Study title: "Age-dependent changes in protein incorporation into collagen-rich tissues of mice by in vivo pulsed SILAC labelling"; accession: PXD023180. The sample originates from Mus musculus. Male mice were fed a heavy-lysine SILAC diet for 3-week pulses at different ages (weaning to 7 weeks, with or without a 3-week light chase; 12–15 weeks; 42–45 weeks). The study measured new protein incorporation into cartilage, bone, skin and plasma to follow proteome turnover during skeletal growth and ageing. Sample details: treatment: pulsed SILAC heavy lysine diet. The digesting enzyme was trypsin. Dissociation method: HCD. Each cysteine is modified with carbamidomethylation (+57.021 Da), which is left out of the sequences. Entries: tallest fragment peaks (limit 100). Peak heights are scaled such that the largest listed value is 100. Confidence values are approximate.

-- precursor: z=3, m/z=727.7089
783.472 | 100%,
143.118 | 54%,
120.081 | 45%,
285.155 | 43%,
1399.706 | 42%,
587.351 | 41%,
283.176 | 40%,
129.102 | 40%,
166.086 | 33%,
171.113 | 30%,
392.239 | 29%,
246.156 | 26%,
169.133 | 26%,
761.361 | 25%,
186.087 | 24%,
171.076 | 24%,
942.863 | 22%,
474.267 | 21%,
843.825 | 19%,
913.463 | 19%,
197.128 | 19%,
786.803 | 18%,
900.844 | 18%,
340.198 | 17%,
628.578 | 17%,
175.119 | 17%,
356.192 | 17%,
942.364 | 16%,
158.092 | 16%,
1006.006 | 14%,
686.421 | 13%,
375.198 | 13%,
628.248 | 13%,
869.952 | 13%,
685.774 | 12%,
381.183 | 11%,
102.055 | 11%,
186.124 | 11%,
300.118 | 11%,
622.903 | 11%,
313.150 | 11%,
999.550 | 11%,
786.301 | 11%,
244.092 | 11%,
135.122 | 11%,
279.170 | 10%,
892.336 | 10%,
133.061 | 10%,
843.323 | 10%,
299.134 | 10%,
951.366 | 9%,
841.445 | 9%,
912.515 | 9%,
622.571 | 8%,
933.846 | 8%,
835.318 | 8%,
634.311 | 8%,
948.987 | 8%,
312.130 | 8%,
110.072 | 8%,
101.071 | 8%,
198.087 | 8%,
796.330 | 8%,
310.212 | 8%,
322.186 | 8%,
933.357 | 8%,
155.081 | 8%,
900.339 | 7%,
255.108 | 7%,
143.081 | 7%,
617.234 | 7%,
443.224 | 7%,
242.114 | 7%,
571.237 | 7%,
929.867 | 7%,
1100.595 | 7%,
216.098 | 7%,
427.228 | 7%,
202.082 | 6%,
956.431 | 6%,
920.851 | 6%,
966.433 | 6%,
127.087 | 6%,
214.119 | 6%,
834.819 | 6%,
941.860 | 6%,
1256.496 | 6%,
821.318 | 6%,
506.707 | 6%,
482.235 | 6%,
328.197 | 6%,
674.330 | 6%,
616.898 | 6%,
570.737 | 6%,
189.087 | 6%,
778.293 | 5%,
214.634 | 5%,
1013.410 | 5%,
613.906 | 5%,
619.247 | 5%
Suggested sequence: AVNASGPGKPSDTSEPVLVEAR
Posterior probability: 99%
Close rivals: none in contention
Calculated mass: 2180.1073 Da
Bonds covered: 16 of 21
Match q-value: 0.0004
Taxon: Mus musculus
Precursor neutral mass: 2180.105 Da
Order taken from the database: A1-V2, P7-K9, P10-D12
Assigned peaks: 102.055 (imm. E), 143.118 (a2), 158.092 (y1-NH3), 171.113 (b2), 175.119 (y1), 198.087 (internal ASG-H2O), 216.098 (internal ASG), 242.114 (internal SGP), 246.156 (y2), 283.176 (internal PGK), 285.155 (b3), 299.134 (internal SGPG), 300.118 (internal PSD), 310.212 (internal PVL), 313.150 (internal ASGP), 328.197 (a4), 340.198 (internal GPGK), 356.192 (b4), 375.198 (y3), 392.239 (y7++), 443.224 (b5), 474.267 (y4), 482.235 (b6-H2O), 587.351 (y5), 686.421 (y6), 783.472 (y7), 841.445 (y16++), 869.952 (y17++), 912.515 (y8), 913.463 (y18++), 948.987 (y19++), 999.550 (y9), 1006.006 (y20++), 1100.595 (y10), 1399.706 (y13)